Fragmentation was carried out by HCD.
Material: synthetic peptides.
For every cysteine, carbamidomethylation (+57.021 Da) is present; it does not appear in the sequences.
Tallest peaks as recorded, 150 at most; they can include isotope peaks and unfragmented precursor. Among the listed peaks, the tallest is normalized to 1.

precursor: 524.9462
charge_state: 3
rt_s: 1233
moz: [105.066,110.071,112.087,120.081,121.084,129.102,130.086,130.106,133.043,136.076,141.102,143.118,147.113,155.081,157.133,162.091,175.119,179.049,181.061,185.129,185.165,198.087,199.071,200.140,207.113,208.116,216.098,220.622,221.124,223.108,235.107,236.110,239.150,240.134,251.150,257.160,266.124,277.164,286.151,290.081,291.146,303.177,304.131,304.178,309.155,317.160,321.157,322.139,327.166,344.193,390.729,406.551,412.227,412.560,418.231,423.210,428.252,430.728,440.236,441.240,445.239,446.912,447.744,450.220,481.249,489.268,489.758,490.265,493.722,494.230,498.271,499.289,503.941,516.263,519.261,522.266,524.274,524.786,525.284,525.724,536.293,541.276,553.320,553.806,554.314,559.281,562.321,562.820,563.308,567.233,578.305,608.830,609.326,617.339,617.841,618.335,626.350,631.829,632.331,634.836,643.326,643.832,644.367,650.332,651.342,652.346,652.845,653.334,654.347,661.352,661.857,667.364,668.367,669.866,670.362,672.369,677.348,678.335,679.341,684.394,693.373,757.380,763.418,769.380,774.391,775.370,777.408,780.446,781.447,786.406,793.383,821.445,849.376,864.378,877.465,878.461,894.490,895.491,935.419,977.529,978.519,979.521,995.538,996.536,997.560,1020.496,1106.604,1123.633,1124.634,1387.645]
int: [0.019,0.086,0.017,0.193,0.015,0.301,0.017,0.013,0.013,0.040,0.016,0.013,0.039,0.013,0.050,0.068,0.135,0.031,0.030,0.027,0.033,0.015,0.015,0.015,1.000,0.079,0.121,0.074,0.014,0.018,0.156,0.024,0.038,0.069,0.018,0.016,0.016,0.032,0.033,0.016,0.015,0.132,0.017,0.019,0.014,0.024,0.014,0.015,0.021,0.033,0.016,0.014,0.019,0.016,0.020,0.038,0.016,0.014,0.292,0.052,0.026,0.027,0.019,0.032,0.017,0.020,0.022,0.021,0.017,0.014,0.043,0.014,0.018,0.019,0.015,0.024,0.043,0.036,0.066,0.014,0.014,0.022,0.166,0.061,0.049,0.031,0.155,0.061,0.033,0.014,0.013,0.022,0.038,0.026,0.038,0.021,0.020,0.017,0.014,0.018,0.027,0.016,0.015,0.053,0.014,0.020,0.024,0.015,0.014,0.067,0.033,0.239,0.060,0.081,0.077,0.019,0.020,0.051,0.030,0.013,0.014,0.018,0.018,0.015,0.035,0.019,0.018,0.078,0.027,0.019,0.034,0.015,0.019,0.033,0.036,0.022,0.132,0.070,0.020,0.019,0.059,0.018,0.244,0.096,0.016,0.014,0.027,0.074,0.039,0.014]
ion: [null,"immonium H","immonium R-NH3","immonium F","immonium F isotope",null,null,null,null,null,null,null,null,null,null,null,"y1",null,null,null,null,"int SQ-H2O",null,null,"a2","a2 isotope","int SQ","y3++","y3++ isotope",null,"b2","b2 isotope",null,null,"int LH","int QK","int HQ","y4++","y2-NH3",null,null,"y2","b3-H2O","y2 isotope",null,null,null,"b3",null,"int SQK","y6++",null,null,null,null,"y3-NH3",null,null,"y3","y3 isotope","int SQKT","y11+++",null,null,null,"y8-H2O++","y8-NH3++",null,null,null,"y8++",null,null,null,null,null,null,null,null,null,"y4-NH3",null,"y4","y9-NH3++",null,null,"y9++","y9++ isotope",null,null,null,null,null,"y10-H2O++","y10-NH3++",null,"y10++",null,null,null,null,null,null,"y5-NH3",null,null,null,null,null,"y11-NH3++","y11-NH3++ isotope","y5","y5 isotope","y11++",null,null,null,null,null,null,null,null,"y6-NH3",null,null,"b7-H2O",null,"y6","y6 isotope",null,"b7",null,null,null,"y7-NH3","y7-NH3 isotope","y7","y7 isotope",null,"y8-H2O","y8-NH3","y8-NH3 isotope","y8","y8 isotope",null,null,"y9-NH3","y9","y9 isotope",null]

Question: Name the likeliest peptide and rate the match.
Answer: SFSQKTNLNLHQR - confident